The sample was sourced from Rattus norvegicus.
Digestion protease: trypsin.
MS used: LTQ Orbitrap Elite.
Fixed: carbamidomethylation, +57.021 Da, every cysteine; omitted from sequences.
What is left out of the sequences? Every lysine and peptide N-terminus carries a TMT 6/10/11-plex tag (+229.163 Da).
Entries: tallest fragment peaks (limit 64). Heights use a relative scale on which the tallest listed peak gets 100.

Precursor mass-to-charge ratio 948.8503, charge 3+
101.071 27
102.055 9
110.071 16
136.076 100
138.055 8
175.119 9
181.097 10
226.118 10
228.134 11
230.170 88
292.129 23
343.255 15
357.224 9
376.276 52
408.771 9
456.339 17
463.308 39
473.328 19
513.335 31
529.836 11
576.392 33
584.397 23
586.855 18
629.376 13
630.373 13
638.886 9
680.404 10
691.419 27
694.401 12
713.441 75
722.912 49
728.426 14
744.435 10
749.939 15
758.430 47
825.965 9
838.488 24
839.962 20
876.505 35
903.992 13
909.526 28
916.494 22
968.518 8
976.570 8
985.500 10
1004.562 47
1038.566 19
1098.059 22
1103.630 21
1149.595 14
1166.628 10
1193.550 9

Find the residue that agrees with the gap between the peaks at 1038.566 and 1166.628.
The gap is 128.062, which matches glutamine (Q), residue mass 128.059.

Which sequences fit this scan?
KQTIENSQGAYQEAFDISK
P(correct): 0.99

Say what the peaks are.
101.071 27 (Imm-Q)
102.055 9 (Imm-E)
110.071 16 (?)
136.076 100 (Imm-Y)
138.055 8 (?)
175.119 9 (?)
181.097 10 (?)
226.118 10 (?)
228.134 11 (?)
230.170 88 (tag ion)
292.129 23 (internal YQ)
343.255 15 (?)
357.224 9 (?)
376.276 52 (y1)
408.771 9 (b3 2+)
456.339 17 (?)
463.308 39 (y2)
473.328 19 (?)
513.335 31 (?)
529.836 11 (b5 2+)
576.392 33 (y3)
584.397 23 (?)
586.855 18 (b6 2+)
629.376 13 (?)
630.373 13 (b7 2+)
638.886 9 (?)
680.404 10 (?)
691.419 27 (y4)
694.401 12 (b8 2+)
713.441 75 (?)
722.912 49 (b9 2+)
728.426 14 (?)
744.435 10 (?)
749.939 15 (?)
758.430 47 (b10 2+)
825.965 9 (?)
838.488 24 (y5)
839.962 20 (b11 2+)
876.505 35 (?)
903.992 13 (b12 2+)
909.526 28 (y6)
916.494 22 (?)
968.518 8 (b13 2+)
976.570 8 (?)
985.500 10 (?)
1004.562 47 (?)
1038.566 19 (y7)
1098.059 22 (?)
1103.630 21 (?)
1149.595 14 (y8-NH3)
1166.628 10 (y8)
1193.550 9 (?)

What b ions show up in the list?
b3, b5, b6, b7, b8, b9, b10, b11, b12 and b13.

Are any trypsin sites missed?
The count is 1, after K1.

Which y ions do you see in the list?
y1, y2, y3, y4, y5, y6, y7 and y8.